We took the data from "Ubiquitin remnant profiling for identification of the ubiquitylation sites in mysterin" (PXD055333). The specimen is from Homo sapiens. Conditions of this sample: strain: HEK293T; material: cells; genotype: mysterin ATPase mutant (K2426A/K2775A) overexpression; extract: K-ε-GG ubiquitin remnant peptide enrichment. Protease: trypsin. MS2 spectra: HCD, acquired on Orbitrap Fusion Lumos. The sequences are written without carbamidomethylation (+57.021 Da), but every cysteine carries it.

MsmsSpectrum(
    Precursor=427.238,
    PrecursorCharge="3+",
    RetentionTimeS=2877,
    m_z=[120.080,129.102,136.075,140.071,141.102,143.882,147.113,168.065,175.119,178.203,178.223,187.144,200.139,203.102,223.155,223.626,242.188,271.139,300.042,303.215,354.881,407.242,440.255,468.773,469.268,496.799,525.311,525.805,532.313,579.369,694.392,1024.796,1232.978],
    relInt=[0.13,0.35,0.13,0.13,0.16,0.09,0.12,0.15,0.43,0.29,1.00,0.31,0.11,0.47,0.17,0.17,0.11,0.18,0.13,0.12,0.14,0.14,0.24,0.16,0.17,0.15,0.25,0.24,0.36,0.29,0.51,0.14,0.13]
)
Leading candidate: TELK[GG]DYLKR
ID confidence: 99%
Mods: a diglycine remnant of ubiquitin on K4
Formula: C56H94N16O18
Monoisotopic mass: 1278.6932 Da
Share of listed intensity explained: 32%
Bond coverage: 6 of 8
Source protein: Putative E3 ubiquitin-protein ligase UBR7 (UBR7, Q8N806)
Protein positions: 381-389
Measured neutral mass: 1278.692 Da
Order taken from the database: T1-E2, Y6-L7
Labelled peaks: 136.075 Imm-Y, 175.119 y1, 200.139 y3-NH3++, 203.102 a2, 303.215 y2, 468.773 y6++, 525.311 y7++, 579.369 y4, 694.392 y5